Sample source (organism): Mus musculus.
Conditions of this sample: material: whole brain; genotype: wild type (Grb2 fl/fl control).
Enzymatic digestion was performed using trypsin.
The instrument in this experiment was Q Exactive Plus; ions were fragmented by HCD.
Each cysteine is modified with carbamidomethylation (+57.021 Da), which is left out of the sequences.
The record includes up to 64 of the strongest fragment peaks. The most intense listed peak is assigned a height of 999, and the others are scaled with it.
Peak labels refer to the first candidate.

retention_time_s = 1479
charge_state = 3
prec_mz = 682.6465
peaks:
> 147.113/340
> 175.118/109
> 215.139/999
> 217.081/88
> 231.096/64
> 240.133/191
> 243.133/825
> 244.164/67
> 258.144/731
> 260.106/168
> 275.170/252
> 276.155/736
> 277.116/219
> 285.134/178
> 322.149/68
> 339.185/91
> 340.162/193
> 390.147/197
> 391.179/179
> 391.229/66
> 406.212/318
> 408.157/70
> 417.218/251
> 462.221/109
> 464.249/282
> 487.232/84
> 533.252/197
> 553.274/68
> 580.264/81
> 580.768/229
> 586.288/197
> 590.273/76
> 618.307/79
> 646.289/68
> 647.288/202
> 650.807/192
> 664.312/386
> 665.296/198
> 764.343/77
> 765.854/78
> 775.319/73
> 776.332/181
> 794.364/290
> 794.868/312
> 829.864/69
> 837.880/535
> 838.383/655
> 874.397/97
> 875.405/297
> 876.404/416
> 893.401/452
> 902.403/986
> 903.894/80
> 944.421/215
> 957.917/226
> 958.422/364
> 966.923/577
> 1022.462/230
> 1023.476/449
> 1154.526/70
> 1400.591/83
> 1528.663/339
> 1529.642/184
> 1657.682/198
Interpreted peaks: [(147.113, "y1"), (215.139, "a2"), (217.081, "int ES"), (231.096, "int TE"), (243.133, "b2"), (258.144, "y2-18"), (276.155, "y2"), (391.179, "y3"), (462.221, "y4"), (533.252, "y5"), (586.288, "y11^2+"), (650.807, "y12^2+"), (765.854, "y14^2+"), (794.364, "y15^2+"), (794.868, "y15^2+ 13C"), (837.880, "y16^2+"), (838.383, "y16^2+ 13C"), (893.401, "y17-18^2+"), (902.403, "y17^2+"), (944.421, "y9"), (957.917, "y18-18^2+"), (958.422, "y18-18^2+ 13C"), (966.923, "y18^2+")]
Possible identities: {"IEESGTEEARPEGQAADEK": 0.99}
Mods: none | Calculated mass: 2044.9185 Da | Matched intensity: 57% | Cleavages seen: 13 of 18 | Observed mass: 2044.918 Da | Stretches of unproven order: T6-E7, A9-R10, P11-Q14